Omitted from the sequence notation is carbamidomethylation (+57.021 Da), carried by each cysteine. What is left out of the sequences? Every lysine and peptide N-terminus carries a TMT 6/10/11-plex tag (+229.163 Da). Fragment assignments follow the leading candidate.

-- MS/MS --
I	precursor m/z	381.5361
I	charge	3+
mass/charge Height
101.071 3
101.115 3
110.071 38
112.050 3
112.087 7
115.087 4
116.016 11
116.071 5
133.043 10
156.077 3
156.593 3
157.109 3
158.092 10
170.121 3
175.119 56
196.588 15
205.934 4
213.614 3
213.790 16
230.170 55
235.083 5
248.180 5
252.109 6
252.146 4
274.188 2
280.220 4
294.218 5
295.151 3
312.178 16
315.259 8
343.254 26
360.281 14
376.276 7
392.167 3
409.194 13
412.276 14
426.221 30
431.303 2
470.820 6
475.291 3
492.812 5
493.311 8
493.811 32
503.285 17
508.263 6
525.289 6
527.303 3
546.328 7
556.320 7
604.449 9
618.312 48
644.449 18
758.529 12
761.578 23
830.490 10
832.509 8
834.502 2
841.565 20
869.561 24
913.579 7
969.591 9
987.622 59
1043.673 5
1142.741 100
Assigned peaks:
  175.119 y1 +R
  312.178 y2 +H
  156.593 y2(2+)
  426.221 y3 +N
  213.614 y3(2+)
  525.289 y4 +V
  343.254 b1 +I
  503.285 b2 +C
  618.312 b3 +D
  157.109 y1-H2O
  158.092 y1-NH3
  295.151 y2-NH3
  409.194 y3-NH3
  508.263 y4-NH3
  392.167 y6-NH3(2+)
  315.259 a1
  475.291 a2
  110.071 imm H
  112.087 imm R-NH3
  133.043 imm C(cam)
  230.170 intact tag
Leading candidate: ICDVNHR
Match confidence: very strong, 99%
Chemical formula: C44[13C]4H80N15[15N]O14S
Theoretical neutral mass: 1141.5865 Da
Bonds covered: 6 of 6
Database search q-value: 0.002
Protein match: BCL-6 corepressor (BCOR, Q6W2J9)
Protein positions: 1487-1493
Taxon: Homo sapiens
Measured neutral mass: 1141.586 Da
Order taken from the database: none

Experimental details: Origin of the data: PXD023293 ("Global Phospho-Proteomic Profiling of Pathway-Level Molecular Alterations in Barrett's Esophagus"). The analysed material came from Homo sapiens. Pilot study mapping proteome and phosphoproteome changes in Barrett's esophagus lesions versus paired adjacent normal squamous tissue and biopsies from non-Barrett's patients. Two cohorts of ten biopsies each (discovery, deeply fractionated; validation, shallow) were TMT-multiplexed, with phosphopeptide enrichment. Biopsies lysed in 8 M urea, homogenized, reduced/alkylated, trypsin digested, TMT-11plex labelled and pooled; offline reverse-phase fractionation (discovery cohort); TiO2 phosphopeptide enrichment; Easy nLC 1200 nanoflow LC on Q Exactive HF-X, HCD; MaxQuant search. Sample details: material: esophageal biopsy; multiplexed: Barrett's esophagus, paired adjacent normal and non-Barrett's control biopsies. Enzymatic digestion was performed using trypsin. The instrument used was Q Exactive HF-X. Charge deconvolution was applied to those fragments whose charge was readable.